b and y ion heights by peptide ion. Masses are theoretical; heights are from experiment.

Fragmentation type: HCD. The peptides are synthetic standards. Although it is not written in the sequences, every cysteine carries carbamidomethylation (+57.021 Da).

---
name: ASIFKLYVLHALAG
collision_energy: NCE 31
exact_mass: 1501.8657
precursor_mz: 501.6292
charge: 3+
mass: [147.08, 159.08, 260.16, 272.16, 331.20, 419.23, 468.26, 542.83, 547.32, 581.34, 586.84, 616.36, 622.36, 660.41, 672.91, 678.91, 680.41, 714.42, 716.42, 823.47, 843.47, 922.54, 956.56, 1035.62, 1084.65, 1231.72]
intensity: [38, 36, 4, 7, 3, 5, 16, 14, 4, 16, 100, 15, 74, 12, 10, 20, 10, 3, 13, 9, 15, 6, 14, 22, 5, 2]
assignment: ["y2", "b2", "y3", "b3", "y4", "b4", "y5", "y10(2+)", "b5", "y6", "b10(2+)", "y11(2+)", "b11(2+)", "b6", "y12(2+)", "b12(2+)", "y7", "b13(2+)", "y13(2+)", "b7", "y8", "b8", "y9", "b9", "y10", "y11"]

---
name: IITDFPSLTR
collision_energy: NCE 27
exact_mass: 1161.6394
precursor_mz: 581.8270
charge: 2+
mass: [175.12, 227.18, 328.22, 360.71, 443.25, 468.74, 476.28, 525.28, 573.34, 590.32, 720.40, 835.43, 936.48, 1049.56]
intensity: [2, 34, 4, 4, 6, 2, 2, 2, 47, 2, 25, 16, 100, 5]
assignment: ["y1", "b2", "b3", "y6(2+)", "b4", "y8(2+)", "y4", "y9(2+)", "y5", "b5", "y6", "y7", "y8", "y9"]

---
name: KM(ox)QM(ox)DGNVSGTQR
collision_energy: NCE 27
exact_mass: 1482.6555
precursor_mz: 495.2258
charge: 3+
mass: [175.12, 231.13, 274.64, 276.14, 303.18, 324.18, 333.63, 362.14, 404.23, 419.17, 461.25, 468.70, 512.22, 548.28, 551.23, 647.35, 666.26, 723.28, 761.39, 837.32, 936.39]
intensity: [2, 1, 4, 2, 2, 4, 3, 3, 4, 11, 49, 20, 3, 100, 3, 12, 4, 5, 4, 31, 3]
assignment: ["y1", "y4(2+)", "y5(2+)", "b2", "y2", "y6(2+)", "b5(2+)", "b6(2+)", "y3", "b7(2+)", "y4", "b8(2+)", "b9(2+)", "y5", "b4", "y6", "b5", "b6", "y7", "b7", "b8"]

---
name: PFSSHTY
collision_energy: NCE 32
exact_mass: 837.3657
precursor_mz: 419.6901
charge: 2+
mass: [182.08, 245.13, 278.63, 283.13, 329.15, 420.19, 507.22, 556.25, 594.25, 741.32]
intensity: [85, 48, 51, 57, 29, 81, 29, 26, 83, 100]
assignment: ["y1", "b2", "b5(2+)", "y2", "b6(2+)", "y3", "y4", "b5", "y5", "y6"]

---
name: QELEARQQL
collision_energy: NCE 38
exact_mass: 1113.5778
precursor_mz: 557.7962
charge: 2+
mass: [132.10, 258.11, 260.16, 371.19, 492.25, 544.32, 615.36, 727.37, 744.40, 855.43, 857.48, 986.53]
intensity: [12, 25, 3, 14, 23, 18, 83, 31, 99, 8, 100, 21]
assignment: ["y1", "b2", "y2", "b3", "b8(2+)", "y4", "y5", "b6", "y6", "b7", "y7", "y8"]

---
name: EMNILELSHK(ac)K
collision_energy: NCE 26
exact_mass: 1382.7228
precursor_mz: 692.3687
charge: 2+
mass: [147.11, 261.09, 317.22, 375.13, 448.76, 454.28, 488.22, 505.31, 541.31, 562.33, 601.30, 627.85, 654.39, 730.34, 783.44, 843.43, 896.52, 1009.60, 1067.52, 1123.65, 1237.62]
intensity: [6, 12, 16, 43, 3, 12, 21, 3, 27, 37, 7, 13, 28, 8, 56, 3, 100, 20, 1, 24, 5]
assignment: ["y1", "b2", "y2", "b3", "y7(2+)", "y3", "b4", "y8(2+)", "y4", "y9(2+)", "b5", "y10(2+)", "y5", "b6", "y6", "b7", "y7", "y8", "b9", "y9", "b10"]

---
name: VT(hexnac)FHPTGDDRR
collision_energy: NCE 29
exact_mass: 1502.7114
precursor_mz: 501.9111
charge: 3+
mass: [166.11, 175.12, 223.63, 331.22, 408.70, 446.25, 477.23, 550.77, 551.27, 719.34, 816.40, 1058.48]
intensity: [4, 68, 37, 100, 53, 33, 48, 72, 38, 3, 53, 3]
assignment: ["y2(2+)", "y1", "y3(2+)", "y2", "y7(2+)", "y3", "y8(2+)", "y9(2+)", "b3", "y6", "y7", "b8"]

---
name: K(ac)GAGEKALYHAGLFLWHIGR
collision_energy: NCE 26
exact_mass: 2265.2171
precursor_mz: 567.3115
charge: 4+
mass: [232.14, 241.65, 334.68, 345.22, 436.24, 482.28, 490.60, 549.29, 549.81, 584.81, 585.33, 613.33, 641.34, 653.86, 668.36, 669.86, 684.37, 735.39, 743.40, 791.94, 797.45, 799.94, 827.45, 892.98, 960.51, 961.51]
intensity: [24, 52, 30, 69, 37, 100, 9, 52, 38, 8, 47, 23, 12, 33, 59, 38, 21, 34, 71, 11, 24, 89, 9, 24, 12, 9]
assignment: ["y2", "y4(2+)", "y5(2+)", "y3", "y11(3+)", "y4", "y12(3+)", "b10(2+)", "y9(2+)", "b11(2+)", "y10(2+)", "b6", "b17(3+)", "y11(2+)", "y5", "b13(2+)", "b7", "y12(2+)", "b14(2+)", "y13(2+)", "b8", "b15(2+)", "y14(2+)", "b16(2+)", "b9", "b17(2+)"]